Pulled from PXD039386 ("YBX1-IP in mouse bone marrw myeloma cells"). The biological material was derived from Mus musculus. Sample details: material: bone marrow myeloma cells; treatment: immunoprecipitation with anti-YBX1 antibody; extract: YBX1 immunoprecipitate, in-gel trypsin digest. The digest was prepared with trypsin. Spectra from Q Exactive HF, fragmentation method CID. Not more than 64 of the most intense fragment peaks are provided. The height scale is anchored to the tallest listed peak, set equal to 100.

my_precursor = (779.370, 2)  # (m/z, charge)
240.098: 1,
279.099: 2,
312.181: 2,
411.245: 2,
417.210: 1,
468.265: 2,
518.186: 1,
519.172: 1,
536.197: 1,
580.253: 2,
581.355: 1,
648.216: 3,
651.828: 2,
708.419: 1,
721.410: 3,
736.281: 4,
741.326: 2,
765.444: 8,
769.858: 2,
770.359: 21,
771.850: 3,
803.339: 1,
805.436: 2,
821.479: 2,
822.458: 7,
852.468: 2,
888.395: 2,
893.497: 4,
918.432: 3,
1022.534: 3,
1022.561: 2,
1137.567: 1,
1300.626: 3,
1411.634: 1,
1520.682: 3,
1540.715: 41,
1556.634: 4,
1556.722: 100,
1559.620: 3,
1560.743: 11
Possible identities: {"QEYDEAGPSIVH[+57.0215]R": "45%", "none of these": "55%"}
Measured neutral mass: 1556.725 Da
Ion assignments: parent-H2O++ 770.36 | y(6) 765.44 | y(7) 822.46 | b(6) 736.28 | y(8) 893.50 | y(11) 1300.63 | b(5)-NH3 648.22 | y(9) 1022.53 | y(7)-NH3 805.44 | y(3) 468.27 | b(4)-NH3 519.17 | y(4) 581.36 | b(4) 536.20 | b(4)-H2O 518.19 | y(10) 1137.57 | b(2)-H2O 240.10 | y(12)-H2O 1411.63